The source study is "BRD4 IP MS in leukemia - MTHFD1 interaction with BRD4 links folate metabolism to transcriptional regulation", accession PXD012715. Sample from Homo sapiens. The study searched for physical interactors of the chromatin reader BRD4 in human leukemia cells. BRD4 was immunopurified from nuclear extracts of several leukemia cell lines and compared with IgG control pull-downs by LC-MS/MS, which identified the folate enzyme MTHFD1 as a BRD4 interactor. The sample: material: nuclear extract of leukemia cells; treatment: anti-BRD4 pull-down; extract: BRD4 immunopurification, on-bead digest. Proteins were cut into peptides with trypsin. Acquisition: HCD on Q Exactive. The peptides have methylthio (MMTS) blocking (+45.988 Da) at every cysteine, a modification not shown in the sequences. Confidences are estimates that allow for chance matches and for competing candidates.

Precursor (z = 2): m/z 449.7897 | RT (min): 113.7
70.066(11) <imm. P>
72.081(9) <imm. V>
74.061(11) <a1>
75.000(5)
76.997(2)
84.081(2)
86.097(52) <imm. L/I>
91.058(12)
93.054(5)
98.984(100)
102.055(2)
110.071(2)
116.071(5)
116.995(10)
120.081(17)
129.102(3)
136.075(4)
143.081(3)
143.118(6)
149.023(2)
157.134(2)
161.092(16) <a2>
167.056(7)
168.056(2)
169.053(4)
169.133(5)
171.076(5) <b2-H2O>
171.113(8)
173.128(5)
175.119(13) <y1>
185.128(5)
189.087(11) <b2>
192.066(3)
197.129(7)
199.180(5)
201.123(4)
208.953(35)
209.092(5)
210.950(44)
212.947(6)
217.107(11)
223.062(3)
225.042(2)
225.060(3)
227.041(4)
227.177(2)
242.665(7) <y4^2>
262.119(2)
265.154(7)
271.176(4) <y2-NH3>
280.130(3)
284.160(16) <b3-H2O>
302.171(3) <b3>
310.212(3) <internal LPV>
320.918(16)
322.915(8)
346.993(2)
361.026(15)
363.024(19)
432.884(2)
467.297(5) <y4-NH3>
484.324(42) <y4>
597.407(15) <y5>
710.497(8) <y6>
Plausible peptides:
- TSILPVLR	95%
Mods: none
Chemical formula: C41H75N11O11
Calculated mass: 897.5648 Da
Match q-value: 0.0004
Protein: Stalled ribosome sensor GCN1 (GCN1, Q92616)
Taxon: Homo sapiens
Termini: one end was not made by the enzyme